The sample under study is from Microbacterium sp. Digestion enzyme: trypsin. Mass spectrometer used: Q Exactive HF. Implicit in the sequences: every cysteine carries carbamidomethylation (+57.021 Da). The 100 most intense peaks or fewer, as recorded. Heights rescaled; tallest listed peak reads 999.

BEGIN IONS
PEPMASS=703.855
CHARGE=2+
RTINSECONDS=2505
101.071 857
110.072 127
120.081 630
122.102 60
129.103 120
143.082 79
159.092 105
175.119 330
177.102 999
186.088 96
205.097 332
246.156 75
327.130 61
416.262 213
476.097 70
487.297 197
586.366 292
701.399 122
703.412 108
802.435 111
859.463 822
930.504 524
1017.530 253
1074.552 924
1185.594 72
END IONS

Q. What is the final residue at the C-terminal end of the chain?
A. The residue is arginine (R).

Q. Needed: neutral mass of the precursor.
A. 1405.695 Da; that is (m/z − 1.00728) times 2.

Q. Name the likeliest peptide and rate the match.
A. GFQGSAGTDVAGIAR
ID confidence: near certain
Other possibilities: none

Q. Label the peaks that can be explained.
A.
- 177.102: a2
- 1074.552: y12
- 101.071: imm(Q)
- 859.463: y9
- 120.081: imm(F)
- 930.504: y10
- 205.097: b2
- 175.119: y1
- 586.366: y6
- 1017.530: y11
- 416.262: y4
- 487.297: y5
- 701.399: y7
- 802.435: y8
- 186.088: internal-QG
- 246.156: y2
- 1185.594: y13-NH3